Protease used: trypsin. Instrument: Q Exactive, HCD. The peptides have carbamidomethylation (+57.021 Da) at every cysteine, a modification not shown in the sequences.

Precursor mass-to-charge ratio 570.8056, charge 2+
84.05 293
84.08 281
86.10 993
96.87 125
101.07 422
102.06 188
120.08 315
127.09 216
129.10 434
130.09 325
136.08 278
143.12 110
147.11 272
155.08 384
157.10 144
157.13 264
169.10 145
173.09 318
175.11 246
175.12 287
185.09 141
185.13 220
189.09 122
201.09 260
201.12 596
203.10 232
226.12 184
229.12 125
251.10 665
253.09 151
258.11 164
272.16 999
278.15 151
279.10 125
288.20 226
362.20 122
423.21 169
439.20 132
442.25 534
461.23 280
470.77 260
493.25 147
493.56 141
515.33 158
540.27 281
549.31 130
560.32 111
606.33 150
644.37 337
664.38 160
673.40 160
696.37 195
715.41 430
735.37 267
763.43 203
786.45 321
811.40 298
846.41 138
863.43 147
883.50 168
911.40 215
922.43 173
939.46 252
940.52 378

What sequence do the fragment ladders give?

Neutral precursor mass: 1139.597 Da, from m/z 570.8056 at charge 2+.

y series, C-terminal end first, starting from the mass of water plus a proton (19.018):
y1 175.12: +156.10 = R
y2 288.20: +113.08 = L/I
y4 515.33: +227.13 = a mass that would fit A + R, or L/I + N, or Q + V
y5 644.37: +129.04 = E
y6 715.41: +71.04 = A
y7 786.45: +71.04 = A
y8 883.50: +97.05 = P
y9 940.52: +57.02 = G
What is left from the last y ion to MH+: 200.08 = a mass that would fit A + E

b ladder from the N-terminus, baseline proton = 1.007:
b2 201.09: +200.08 = a mass that would fit A + E
b3 258.11: +57.02 = G

These singly charged ions give only part of the sequence: (200.08 Da)GPAAE(227.13 Da)LR. Leu and Ile weigh the same, so both are written L.

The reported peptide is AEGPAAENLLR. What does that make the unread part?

Gap 200.08 -> AE (200.080)
Gap 227.13 -> NL (227.127)
Its calculated mass is 1139.593 Da, and the precursor gives 1139.597.

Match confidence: confident, 99%
What each peak is:
| m/z | ion |
|---|---|
| 84.05 | immonium E-H2O |
| 86.10 | immonium L/I |
| 102.06 | immonium E |
| 173.09 | a2 |
| 175.12 | y1 |
| 201.09 | b2 |
| 226.12 | internal-GPA |
| 258.11 | b3 |
| 288.20 | y2 |
| 442.25 | y8++ |
| 470.77 | y9++ |
| 515.33 | y4 |
| 644.37 | y5 |
| 715.41 | y6 |
| 786.45 | y7 |
| 883.50 | y8 |
| 940.52 | y9 |
Likely interfering peptide: DYQELMNTK, charge 2, m/z 571.26; its peaks: y1 147.11, b2 279.10, y3 362.20, y4 493.25, y5 606.33, y6 735.37, y7 863.43